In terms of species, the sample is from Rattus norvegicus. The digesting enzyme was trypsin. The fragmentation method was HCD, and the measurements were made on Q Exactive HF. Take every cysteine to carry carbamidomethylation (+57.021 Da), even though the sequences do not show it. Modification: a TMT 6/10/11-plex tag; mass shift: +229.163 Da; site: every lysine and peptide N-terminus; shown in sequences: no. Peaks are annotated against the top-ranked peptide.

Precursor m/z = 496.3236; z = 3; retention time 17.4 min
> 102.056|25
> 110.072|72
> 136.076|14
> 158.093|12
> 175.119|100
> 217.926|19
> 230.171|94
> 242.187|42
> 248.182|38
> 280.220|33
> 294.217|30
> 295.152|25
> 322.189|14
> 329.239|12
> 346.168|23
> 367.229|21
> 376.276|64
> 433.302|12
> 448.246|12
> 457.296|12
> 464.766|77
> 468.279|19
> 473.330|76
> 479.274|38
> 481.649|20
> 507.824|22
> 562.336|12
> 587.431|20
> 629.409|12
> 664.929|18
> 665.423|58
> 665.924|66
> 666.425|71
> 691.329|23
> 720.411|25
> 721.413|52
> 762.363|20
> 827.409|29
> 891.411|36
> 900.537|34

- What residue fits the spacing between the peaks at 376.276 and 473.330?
  The gap is 97.054, which matches proline (P), residue mass 97.053.

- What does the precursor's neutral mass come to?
  1485.949 Da, which is the difference m/z − 1.00728 multiplied by 3.

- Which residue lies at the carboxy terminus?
  That is lysine (K).

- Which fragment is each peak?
  376.28 y1 | 473.33 y2 | 900.54 y7 | 587.43 b1 | 294.22 b1 2+ | 457.30 b5 2+ | 507.82 b6 2+ | 230.17 tag ion

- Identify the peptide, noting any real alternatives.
  1. KPTGATPK (98%)